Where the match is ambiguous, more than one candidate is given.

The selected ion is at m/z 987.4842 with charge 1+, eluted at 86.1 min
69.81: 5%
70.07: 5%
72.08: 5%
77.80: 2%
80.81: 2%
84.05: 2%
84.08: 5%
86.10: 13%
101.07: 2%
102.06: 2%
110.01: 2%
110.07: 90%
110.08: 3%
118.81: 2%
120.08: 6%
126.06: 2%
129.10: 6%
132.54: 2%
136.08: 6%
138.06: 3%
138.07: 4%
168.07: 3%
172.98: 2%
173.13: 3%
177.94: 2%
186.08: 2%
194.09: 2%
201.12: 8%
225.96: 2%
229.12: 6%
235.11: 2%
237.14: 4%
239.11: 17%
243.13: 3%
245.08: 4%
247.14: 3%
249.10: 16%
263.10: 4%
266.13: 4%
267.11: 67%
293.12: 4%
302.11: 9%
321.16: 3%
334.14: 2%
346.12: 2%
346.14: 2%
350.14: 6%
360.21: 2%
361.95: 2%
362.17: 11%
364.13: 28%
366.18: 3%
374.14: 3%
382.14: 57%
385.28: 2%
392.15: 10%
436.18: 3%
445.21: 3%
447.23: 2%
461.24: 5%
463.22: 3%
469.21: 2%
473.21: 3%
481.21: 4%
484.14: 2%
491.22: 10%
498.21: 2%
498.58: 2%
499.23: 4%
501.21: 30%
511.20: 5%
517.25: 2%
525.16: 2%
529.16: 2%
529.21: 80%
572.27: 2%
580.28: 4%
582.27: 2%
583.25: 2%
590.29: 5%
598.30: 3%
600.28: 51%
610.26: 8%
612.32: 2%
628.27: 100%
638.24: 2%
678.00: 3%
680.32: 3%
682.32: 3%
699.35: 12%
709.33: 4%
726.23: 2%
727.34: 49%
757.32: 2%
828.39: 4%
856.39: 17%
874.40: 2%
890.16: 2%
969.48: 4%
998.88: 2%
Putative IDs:
#1 HEDFVVEL: 0.99
Modified residues: none | Chemical formula: C45H66N10O15 | Precursor error: +6.1 ppm | Cleavages seen: 6 of 7 | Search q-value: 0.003 | Residues whose order the peaks leave open: H1-E2
Assigned peaks:
628.27: b_5
110.07: immonium H
529.21: b_4
267.11: b_2
382.14: b_3
600.28: a_5
727.34: b_6
501.21: a_4
239.11: a_2
856.39: b_7
86.10: immonium L/I
699.35: a_6
362.17: int DFV
392.15: int EDF
491.22: int EDFV
610.26: b_5-H2O
201.12: int VE-CO
229.12: int VE
120.08: immonium F
511.20: b_4-H2O
461.24: int DFVV
72.08: immonium V
709.33: b_6-H2O
263.10: int DF
245.08: int ED
969.48: precursor-H2O
828.39: a_7
243.13: y_2-H2O
374.14: int EDF-H2O
247.14: int FV
102.06: immonium E
84.05: immonium E-H2O
360.21: y_3
235.11: int DF-CO

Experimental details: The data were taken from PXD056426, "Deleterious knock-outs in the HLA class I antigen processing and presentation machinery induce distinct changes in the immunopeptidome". Organism of origin: Homo sapiens. HLA-I complexes immunoprecipitated with cross-linked W6/32 antibody from 10^8 cells, C18 desalting, iRT spike-in; Easy-nLC 1200 with 450 mm C18 column, 120 min gradient, Q Exactive HF-X, DDA Top20 and DIA. Recorded for this sample: strain: HAP1; material: cultured cells; extract: HLA class I immunopeptides (W6/32 immunoprecipitation). Measurement was carried out with no protease digestion. Fragment ions were generated by HCD.